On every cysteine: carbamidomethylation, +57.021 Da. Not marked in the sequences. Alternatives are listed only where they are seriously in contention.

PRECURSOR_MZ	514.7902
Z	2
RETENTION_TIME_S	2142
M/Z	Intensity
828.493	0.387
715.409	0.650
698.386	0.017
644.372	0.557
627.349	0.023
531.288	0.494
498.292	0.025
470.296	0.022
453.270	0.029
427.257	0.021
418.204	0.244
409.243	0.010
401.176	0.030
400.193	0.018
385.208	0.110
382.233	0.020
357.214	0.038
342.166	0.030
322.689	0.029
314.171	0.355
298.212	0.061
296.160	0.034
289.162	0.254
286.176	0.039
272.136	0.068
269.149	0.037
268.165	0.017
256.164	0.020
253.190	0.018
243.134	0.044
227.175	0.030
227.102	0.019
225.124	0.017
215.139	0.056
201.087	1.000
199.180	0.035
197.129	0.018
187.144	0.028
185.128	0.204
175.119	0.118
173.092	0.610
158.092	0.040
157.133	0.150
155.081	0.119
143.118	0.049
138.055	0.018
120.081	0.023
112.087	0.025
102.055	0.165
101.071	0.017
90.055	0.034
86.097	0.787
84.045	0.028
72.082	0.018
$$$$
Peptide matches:
#1 AELALLENR 0.99
PTMs: none | Molecular formula: C44H77N13O15 | Precursor error: -0.4 ppm | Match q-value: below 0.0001 | Source protein: Outer membrane efflux protein (MXAN_4176, Q1D4S2) | Neutral mass: 1027.566 Da
Peak identities:
ion	m/z
imm. E-H2O	84.045
imm. L/I	86.097
imm. E	102.055
imm. R-NH3	112.087
int LA-CO	157.133
y1-NH3	158.092
a2	173.092
y1	175.119
int LA	185.128
int LL-CO	199.180
b2	201.087
int EL-CO	215.139
int EL-H2O	225.124
int LL	227.175
int EL	243.134
y2-NH3	272.136
a3	286.176
y2	289.162
b3-H2O	296.160
int LAL	298.212
b3	314.171
y5++	322.689
a4	357.214
b4	385.208
y3-H2O	400.193
y3-NH3	401.176
y3	418.204
int ELAL	427.257
a5	470.296
b5	498.292
y4	531.288
y5-NH3	627.349
y5	644.372
y6-NH3	698.386
y6	715.409
y7	828.493

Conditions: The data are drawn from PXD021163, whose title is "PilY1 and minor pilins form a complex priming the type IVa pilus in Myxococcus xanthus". organism=Myxococcus xanthus DK 1622. Sample details: strain: DK1622 derivative. The peptides result from digestion with trypsin. These spectra were measured on Q Exactive.